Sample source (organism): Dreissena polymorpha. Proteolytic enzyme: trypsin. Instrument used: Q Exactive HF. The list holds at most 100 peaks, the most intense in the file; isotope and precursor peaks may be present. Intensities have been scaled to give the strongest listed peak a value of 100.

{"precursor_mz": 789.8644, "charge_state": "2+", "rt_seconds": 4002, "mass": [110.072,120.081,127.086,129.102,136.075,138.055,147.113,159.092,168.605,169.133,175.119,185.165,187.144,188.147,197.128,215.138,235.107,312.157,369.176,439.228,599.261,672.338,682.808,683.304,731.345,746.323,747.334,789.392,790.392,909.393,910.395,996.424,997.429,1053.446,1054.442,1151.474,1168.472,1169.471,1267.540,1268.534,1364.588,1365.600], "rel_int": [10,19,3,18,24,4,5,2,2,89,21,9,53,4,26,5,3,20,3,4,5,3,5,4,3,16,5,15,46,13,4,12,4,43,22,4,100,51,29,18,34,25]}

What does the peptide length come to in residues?
Length: 13 residues.

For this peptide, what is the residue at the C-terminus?
The residue is arginine (R).

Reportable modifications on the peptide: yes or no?
Yes, specifically carbamidomethylation on C10.

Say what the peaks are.
120.081	Imm-F
136.075	Imm-Y
175.119	y1+
187.144	a2+
188.147	a2+ isotope
197.128	b2-H2O+
215.138	b2+
312.157	internal-PVD
369.176	internal-PVDG
439.228	y3+
599.261	y4+
746.323	y5+
909.393	y6+
910.395	y6+ isotope
996.424	y7+
997.429	y7+ isotope
1053.446	y8+
1054.442	y8+ isotope
1168.472	y9+
1169.471	y9+ isotope
1267.540	y10+
1268.534	y10+ isotope
1364.588	y11+
1365.600	y11+ isotope

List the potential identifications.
{"TIPVDGSYFC(+57.02)YTR": 0.99}

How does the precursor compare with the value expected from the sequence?
By calculation the m/z is 789.8665, which means an error of -2.6 ppm.

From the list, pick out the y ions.
y1, y3, y4, y5, y6, y7, y8, y9, y10 and y11.

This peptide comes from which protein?
Omega-crystallin (DPMN_103498, A0A9D4K2E0), residues 140 to 152.